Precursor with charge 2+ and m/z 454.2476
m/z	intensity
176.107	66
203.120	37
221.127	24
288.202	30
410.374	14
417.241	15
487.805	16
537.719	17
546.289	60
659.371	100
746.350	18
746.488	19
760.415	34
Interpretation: FTLEELR (confidence 99%)
Modified residues: none
Calculated monoisotopic mass: 906.4811 Da
Share of listed intensity explained: 58%
Bonds covered: 5 of 6
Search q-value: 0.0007
Residues the ladder does not order: L6-R7
Labelled peaks:
* 288.202 = y2+
* 417.241 = y3+
* 546.289 = y4+
* 659.371 = y5+
* 760.415 = y6+
* 221.127 = a2+

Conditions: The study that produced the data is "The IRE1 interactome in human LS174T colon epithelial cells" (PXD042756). The sample comes from Homo sapiens. Protein cleavage by trypsin. MS used: Q Exactive. Fragments with a clear isotope pattern were recalculated as singly charged ions.